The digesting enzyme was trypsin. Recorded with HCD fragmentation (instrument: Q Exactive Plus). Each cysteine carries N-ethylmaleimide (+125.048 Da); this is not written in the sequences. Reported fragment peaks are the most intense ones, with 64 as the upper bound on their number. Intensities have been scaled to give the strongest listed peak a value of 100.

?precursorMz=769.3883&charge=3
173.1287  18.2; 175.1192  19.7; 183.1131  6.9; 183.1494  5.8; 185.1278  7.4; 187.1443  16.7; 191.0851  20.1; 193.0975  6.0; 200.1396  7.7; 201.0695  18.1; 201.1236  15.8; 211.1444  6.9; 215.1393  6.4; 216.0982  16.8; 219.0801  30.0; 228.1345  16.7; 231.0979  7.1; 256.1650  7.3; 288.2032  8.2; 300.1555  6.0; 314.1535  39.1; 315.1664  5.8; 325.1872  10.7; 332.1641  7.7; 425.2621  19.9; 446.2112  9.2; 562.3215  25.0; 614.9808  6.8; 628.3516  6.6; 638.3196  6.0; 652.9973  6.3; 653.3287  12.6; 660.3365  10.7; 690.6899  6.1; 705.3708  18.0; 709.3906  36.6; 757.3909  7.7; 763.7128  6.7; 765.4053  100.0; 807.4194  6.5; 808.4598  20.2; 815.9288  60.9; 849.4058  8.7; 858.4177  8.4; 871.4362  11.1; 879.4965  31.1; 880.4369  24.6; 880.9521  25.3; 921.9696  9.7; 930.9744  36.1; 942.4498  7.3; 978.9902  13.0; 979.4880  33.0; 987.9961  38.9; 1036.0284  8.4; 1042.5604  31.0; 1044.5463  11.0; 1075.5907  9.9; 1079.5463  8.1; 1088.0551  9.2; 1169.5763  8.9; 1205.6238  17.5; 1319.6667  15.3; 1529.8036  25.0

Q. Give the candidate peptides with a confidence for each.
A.
#1 MSLNTETPLNYYAVFHHLR: near certain

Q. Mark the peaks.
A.
y12^2	765.4053
y13^2	815.9288
b3-18	314.1535
y16^2	987.9961
y5	709.3906
y15^2	930.9744
y16-17^2	979.4880
y7	879.4965
y8	1042.5604
b2	219.0801
y12	1529.8036
y4	562.3215
y6	808.4598
a2	191.0851
y3	425.2621
y1	175.1192
internal-SL-28	173.1287
b2-18	201.0695
y9	1205.6238
internal-NT	216.0982
internal-LN	228.1345
internal-SL	201.1236
y10	1319.6667
y16-18^2	978.9902
y17^2	1044.5463
y10^2	660.3365
internal-PLN	325.1872
y15-18^2	921.9696
b4	446.2112
y18^2	1088.0551
y17-17^2	1036.0284
y2	288.2032
y18-17^2	1079.5463
internal-LN-28	200.1396
b3	332.1641
internal-TE	231.0979
internal-PL	211.1444
internal-SL-18	183.1131
precursor-17^3	763.7128
y13-17^2	807.4194
internal-SLN	315.1664
internal-PL-28	183.1494

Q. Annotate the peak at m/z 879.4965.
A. m/z 879.4965 corresponds to y7, i.e. the last 7 residues (AVFHHLR), charge 1+.

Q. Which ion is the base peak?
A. That's y12^2 at m/z 765.4053, in other words the last 12 residues (PLNYYAVFHHLR), charge 2+.

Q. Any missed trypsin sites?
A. No.